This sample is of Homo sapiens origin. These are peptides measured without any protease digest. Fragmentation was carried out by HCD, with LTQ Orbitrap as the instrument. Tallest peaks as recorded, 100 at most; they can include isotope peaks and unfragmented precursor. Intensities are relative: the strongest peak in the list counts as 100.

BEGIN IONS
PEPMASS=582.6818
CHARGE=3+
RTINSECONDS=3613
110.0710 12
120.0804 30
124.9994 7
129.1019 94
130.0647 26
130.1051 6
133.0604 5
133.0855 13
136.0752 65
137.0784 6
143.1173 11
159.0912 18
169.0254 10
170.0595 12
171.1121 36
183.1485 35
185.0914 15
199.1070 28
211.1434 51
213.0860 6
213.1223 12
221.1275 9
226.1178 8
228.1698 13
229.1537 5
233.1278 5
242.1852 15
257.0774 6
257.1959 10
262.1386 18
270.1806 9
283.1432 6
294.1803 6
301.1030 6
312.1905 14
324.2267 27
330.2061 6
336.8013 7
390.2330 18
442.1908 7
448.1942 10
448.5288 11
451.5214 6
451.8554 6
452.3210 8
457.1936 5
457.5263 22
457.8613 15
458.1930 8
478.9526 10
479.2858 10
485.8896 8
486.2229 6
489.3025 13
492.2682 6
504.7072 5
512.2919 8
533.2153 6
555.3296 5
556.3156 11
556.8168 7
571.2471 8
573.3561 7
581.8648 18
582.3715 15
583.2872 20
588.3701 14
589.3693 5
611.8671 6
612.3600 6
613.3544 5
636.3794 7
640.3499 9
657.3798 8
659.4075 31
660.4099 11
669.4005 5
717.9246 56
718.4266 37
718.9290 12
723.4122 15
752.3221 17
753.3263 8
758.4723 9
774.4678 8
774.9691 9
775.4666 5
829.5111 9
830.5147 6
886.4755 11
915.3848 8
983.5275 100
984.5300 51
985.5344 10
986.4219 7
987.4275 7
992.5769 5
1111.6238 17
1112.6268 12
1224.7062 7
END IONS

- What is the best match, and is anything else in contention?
  TPLPLIKPYSGPRLPP - firm

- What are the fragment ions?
  136.0752 is imm Y; 137.0784 is imm Y 13C; 171.1121 is a2; 199.1070 is b2; 213.1223 is y2; 294.1803 is b3-H2O; 312.1905 is b3; 324.2267 is int. LPL; 452.3210 is int. PLIK; 478.9526 is y13 3+; 479.2858 is y13 3+ 13C; 492.2682 is y9 2+; 556.3156 is y10 2+; 556.8168 is y10 2+ 13C; 636.3794 is y6; 669.4005 is y12 2+; 717.9246 is y13 2+; 718.4266 is y13 2+ 13C; 718.9290 is y13 2+ 13C2; 723.4122 is y7; 774.4678 is y14 2+; 774.9691 is y14 2+ 13C; 775.4666 is y14 2+ 13C2; 886.4755 is y8; 983.5275 is y9; 984.5300 is y9 13C; 985.5344 is y9 13C2; 1111.6238 is y10; 1112.6268 is y10 13C; 1224.7062 is y11
Apparently also in the isolation window: DPQTFYYAVAVVKKD (3+), giving 213.0860 is b2; 262.1386 is y2; 390.2330 is y3; 442.1908 is b4; 489.3025 is y4; 588.3701 is y5; 659.4075 is y6; 752.3221 is b6; 758.4723 is y7; 829.5111 is y8; 915.3848 is b7; 986.4219 is b8; 992.5769 is y9